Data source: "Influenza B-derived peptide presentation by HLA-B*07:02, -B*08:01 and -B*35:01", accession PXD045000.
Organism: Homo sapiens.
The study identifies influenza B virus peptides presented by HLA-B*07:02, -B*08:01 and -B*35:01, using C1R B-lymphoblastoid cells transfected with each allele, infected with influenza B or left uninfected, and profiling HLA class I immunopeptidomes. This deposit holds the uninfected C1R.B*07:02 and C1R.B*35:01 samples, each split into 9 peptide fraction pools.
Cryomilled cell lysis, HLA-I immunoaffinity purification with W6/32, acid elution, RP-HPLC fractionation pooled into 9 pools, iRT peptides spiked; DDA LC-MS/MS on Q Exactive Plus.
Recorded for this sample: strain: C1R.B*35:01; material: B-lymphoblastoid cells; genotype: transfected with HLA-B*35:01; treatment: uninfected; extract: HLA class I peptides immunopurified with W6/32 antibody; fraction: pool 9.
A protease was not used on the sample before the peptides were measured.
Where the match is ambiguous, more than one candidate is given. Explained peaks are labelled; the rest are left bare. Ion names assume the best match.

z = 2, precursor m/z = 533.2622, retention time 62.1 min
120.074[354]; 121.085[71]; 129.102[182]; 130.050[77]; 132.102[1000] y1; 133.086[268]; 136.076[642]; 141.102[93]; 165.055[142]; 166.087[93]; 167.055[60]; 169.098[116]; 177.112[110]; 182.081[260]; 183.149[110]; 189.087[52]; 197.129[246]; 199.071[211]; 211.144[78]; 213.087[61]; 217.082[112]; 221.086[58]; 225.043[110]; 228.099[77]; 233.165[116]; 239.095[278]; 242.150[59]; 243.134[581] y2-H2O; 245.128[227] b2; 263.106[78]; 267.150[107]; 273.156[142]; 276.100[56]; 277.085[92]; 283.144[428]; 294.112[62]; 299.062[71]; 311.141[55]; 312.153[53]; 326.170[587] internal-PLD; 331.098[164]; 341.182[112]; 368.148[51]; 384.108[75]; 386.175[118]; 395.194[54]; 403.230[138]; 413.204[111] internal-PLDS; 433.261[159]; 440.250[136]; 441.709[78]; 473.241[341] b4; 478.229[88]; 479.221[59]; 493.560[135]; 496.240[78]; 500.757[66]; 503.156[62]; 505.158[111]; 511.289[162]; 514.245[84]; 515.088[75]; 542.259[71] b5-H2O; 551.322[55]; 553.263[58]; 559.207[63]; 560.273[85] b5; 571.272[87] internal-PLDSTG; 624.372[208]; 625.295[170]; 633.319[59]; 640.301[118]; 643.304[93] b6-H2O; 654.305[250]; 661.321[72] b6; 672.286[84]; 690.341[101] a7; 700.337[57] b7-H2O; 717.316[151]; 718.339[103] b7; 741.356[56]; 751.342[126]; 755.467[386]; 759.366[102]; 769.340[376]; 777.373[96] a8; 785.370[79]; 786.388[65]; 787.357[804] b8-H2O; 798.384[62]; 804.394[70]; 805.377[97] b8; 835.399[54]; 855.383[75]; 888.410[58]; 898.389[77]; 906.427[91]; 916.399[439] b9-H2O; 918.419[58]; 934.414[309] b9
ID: FPLDSTGSEL
Confidence: 99%
Chemical formula: C47H72N10O18
Mass error: +6.8 ppm
Cleavages seen: 7 of 9
From protein: Ubiquitin domain-containing protein UBFD1 (UBFD1, O14562)
Species: Homo sapiens
Observed mass: 1064.510 Da
Stretches of unproven order: F1-P2, L3-D4